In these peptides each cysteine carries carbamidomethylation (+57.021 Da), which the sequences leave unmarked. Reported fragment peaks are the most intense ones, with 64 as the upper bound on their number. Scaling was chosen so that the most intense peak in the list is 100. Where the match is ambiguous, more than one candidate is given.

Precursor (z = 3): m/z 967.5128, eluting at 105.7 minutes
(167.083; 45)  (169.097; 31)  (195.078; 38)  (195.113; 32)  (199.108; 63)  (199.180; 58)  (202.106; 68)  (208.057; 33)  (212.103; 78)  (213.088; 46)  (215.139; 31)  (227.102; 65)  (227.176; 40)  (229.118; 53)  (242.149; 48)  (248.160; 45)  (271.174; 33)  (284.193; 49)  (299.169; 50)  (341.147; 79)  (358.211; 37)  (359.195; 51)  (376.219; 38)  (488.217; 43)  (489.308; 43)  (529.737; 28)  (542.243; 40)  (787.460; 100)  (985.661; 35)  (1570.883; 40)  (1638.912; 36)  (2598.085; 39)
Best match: no reliable match
Precursor neutral mass: 2899.517 Da

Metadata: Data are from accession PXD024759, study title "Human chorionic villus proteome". Organism of origin: Homo sapiens. Proteolysis: trypsin. The measurements were made on Q Exactive.